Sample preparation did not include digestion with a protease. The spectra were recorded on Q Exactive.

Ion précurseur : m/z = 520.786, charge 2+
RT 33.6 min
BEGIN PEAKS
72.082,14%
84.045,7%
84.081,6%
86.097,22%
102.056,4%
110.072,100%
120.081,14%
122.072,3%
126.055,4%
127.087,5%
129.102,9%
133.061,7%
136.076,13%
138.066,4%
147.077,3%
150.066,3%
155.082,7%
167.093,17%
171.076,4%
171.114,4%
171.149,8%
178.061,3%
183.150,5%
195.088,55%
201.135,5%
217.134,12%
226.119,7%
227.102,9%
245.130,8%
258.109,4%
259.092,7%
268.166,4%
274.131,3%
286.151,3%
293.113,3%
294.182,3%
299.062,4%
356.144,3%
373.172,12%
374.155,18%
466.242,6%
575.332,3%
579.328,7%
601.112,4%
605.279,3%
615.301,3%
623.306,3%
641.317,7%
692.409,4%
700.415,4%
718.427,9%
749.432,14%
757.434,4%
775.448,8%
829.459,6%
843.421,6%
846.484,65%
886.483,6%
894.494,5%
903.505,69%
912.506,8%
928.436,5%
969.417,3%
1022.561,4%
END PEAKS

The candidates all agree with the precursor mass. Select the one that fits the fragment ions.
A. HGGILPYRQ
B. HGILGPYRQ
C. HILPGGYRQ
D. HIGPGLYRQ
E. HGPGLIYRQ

Answer: E (HGPGLIYRQ).

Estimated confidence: 0.99
Fragment annotation: imm Q-NH3 = 84.045 | imm L/I = 86.097 | imm H = 110.072 | int(GP-CO) = 127.087 | imm Y = 136.076 | y1 = 147.077 | int(GP) = 155.082 | a2 = 167.093 | int(GL) = 171.114 | b2 = 195.088 | int(PGL) = 268.166 | b3-H2O = 274.131 | y2-NH3 = 286.151 | y3 = 466.242 | b6 = 575.332 | y4 = 579.328 | y5 = 692.409 | int(PGLIYR) = 700.415 | y6 = 749.432 | y7-NH3 = 829.459 | y7 = 846.484 | y8-NH3 = 886.483 | b8 = 894.494 | y8 = 903.505